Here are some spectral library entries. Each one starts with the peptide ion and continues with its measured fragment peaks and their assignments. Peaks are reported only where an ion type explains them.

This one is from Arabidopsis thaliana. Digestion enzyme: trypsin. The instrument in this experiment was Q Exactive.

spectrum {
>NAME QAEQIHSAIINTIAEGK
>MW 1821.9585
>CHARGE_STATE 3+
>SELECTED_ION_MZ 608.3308
m/z (Th), intensity (%), label
333.181, 24, y3
388.695, 31, b7-H2O 2+
404.216, 61, y4
424.207, 43, b8-H2O 2+
440.184, 16, b4-NH3
480.744, 20, b9-H2O 2+
517.302, 23, y5
552.277, 28, b5-H2O
602.329, 55, p-H2O 3+
618.347, 47, y6
627.359, 15, y12 2+
644.831, 13, b12-H2O 2+
690.323, 19, b6-NH3
714.378, 28, y7-H2O
732.397, 99, y7
777.358, 19, b7-NH3
845.485, 42, y8
848.390, 78, b8-NH3
958.562, 32, y9
961.480, 100, b9-NH3
978.512, 14, b9
1074.582, 21, b10-NH3
1116.634, 39, y11
1253.710, 19, y12
}
Posterior probability: 99%

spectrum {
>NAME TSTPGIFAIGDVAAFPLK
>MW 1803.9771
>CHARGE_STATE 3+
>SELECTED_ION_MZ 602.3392
m/z (Th), intensity (%), label
415.233, 8, internal-PGIF
504.321, 22, y4
557.296, 14, b6
575.359, 29, y5
646.396, 54, y6
704.363, 9, b7
745.462, 20, y7
757.394, 16, b8-H2O
775.409, 9, b8
860.496, 24, y8
917.512, 100, y9
1030.595, 17, y10
}
Posterior probability: 99%

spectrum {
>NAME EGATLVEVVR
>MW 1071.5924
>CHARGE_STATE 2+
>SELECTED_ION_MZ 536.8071
m/z (Th), intensity (%), label
373.261, 11, y3
454.232, 8, b5-H2O
502.306, 56, y4
601.369, 100, y5
714.457, 54, y6
815.502, 38, y7
}
Posterior probability: 99%

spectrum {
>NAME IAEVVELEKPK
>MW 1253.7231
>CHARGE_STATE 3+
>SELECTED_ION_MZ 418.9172
m/z (Th), intensity (%), label
421.759, 16, y7 2+
501.307, 26, y4
526.805, 17, y9-H2O 2+
571.333, 31, y10 2+
614.391, 52, y5
725.424, 21, y6-H2O
743.434, 97, y6
842.499, 100, y7
941.572, 35, y8
}
Posterior probability: 99%